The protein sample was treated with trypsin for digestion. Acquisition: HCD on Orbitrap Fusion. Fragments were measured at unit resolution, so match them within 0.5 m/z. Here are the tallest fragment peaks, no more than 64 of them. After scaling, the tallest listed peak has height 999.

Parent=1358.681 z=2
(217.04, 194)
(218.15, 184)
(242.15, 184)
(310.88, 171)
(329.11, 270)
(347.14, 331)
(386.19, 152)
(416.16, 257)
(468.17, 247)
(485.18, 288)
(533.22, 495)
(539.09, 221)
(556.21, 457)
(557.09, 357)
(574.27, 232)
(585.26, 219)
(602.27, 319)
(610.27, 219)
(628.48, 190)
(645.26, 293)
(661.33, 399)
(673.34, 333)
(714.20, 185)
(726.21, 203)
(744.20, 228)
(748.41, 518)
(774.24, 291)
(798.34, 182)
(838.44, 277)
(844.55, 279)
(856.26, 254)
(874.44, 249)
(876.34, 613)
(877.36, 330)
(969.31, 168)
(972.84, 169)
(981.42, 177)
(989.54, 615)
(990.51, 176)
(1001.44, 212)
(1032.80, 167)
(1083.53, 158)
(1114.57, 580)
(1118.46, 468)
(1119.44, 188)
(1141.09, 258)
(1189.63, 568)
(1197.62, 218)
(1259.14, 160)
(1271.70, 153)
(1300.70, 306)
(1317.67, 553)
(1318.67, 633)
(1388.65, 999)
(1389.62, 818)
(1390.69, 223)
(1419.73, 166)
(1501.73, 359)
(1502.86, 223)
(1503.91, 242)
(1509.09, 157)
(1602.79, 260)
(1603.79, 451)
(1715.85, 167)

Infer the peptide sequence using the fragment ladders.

The 2+ precursor ion, m/z 1358.681, has neutral mass 2715.347 Da.

y series, read from the C-terminus, beginning at water plus a proton (19.018):
y2 218.15: +199.13 = a gap that could be A + K/Q
y3 347.14: +128.99 = E
y4 533.22: +186.08 = W
y5 661.33: +128.11 = K/Q
y6 748.41: +87.08 = S
y7 876.34: +127.93 = K/Q
y8 989.54: +113.20 = L/I
y9 1118.46: +128.92 = E
y10 1189.63: +71.17 = A
y11 1317.67: +128.04 = K/Q
y12 1388.65: +70.98 = A
y13 1501.73: +113.08 = L/I
y14 1602.79: +101.06 = T
y15 1715.85: +113.06 = L/I
Difference between MH+ and the last y ion: 1000.50 = unidentified residues

b ladder (N-terminus first), start = proton (1.007):
b ion 602.27: +601.26 = unidentified residues
b ion 673.34: +71.07 = A
b ion 744.20: +70.86 = A
b ion 1001.44: +257.24 = a gap that could be A + W, or E + K/Q, or R + T
b ion 1114.57: +113.13 = L/I

Together the steps give <gap 601.26>AA<gap 257.24>LTLA(K/Q)AEL(K/Q)S(K/Q)WE<gap 199.13>, with each open stretch written as its mass. Leu and Ile weigh the same, so both are written L.

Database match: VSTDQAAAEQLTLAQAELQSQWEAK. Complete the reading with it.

601.26 Da is VSTDQA, whose residues add up to 601.271.
257.24 Da is EQ, whose residues add up to 257.101.
199.13 Da is AK, whose residues add up to 199.132.
Its calculated mass is 2715.335 Da, and the precursor gives 2715.347.

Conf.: 90%
Annotated peaks: y2 (218.15), y3 (347.14), y4 (533.22), y5 (661.33), y6 (748.41), y7 (876.34), y8 (989.54), y9 (1118.46), y10 (1189.63), y11 (1317.67), y12 (1388.65), y13 (1501.73), y14 (1602.79), y15 (1715.85), b6 (602.27), b7 (673.34), b8 (744.20), b10 (1001.44), b11 (1114.57), y3-H2O (329.11), b4-NH3 (386.19), b6-NH3 (585.26), b8-H2O (726.21), b9-NH3 (856.26), b12-H2O (1197.62), a6 (574.27), a7 (645.26), y7 13C (877.36), y8 13C (990.51), y9 13C (1119.44), y12 13C (1389.62), y13 13C (1502.86)